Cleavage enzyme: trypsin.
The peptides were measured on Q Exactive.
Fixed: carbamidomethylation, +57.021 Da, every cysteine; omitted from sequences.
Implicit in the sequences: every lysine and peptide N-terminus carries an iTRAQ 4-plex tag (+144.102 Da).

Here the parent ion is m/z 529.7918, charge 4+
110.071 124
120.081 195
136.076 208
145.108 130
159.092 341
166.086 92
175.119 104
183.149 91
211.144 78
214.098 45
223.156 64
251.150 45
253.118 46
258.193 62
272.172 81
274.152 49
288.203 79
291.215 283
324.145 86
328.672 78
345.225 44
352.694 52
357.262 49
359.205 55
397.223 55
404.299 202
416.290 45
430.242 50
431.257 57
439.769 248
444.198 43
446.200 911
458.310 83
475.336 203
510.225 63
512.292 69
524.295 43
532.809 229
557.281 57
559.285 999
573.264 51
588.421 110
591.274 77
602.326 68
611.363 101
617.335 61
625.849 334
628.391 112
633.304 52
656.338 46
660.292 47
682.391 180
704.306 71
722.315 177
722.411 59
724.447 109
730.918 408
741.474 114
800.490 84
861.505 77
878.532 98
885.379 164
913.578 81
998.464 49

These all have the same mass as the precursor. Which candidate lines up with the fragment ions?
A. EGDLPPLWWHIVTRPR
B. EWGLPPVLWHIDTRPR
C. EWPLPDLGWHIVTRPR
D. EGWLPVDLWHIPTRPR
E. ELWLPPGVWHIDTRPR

The answer is A. Looking at matched b and y ions, we get 14 for A, 3 for B, 9 for C, 3 for D and 3 for E.

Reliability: near certain
Ions assigned: b4 (559.285), b3 (446.200), y11++ (730.918), immonium W (159.092), y9++ (625.849), y7++ (439.769), y8++ (532.809), y10++ (682.391), whole tag (145.108), immonium H (110.071), y6 (741.474), y5 (628.391), y6-NH3 (724.447), y1 (175.119), y5-NH3 (611.363), y7 (878.532), internal-LP-CO (183.149), internal-WH (324.145), y2 (272.172), internal-LP (211.144), y7-NH3 (861.505), y4-NH3 (512.292), internal-HI-CO (223.156), internal-WWH (510.225), y9-NH3++ (617.335), y11-NH3++ (722.411), y7-NH3++ (431.257), internal-PLW (397.223), b1 (274.152), b5 (656.338), internal-HI (251.150), y8-NH3++ (524.295)